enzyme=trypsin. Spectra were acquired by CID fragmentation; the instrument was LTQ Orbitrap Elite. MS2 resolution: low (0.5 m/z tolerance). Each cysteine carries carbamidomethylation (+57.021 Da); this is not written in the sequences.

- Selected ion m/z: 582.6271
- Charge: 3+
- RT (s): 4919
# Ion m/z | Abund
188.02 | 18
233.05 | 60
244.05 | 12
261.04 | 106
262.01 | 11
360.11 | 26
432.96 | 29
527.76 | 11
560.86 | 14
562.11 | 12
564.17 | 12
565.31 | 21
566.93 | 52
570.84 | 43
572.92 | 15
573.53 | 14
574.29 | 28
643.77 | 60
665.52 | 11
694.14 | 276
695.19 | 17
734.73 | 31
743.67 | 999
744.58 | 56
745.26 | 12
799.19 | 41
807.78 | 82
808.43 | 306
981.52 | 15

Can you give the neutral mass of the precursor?
In daltons, 1744.859, from (m/z − 1.00728) × 3.

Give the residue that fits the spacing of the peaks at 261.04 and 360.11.
Difference 99.07, in line with valine (V) (residue mass 99.07).

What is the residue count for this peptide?
14 residues.

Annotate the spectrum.
643.77: y10++, 694.14: y11++ +T, 743.67: y12++ +V, 807.78: y13++ +E, 261.04: b2 +ME, 360.11: b3 +V, 233.05: a2

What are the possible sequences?
MEVTYEEAKEYLLK
Reliability: 0.99

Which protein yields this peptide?
Oligopeptidase F (HNR31_001708, A0A7V9Z6F6), residues 320 to 333.

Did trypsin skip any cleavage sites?
Yes; the enzyme missed 1, after K9.

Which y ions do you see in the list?
y10, y11, y12 and y13.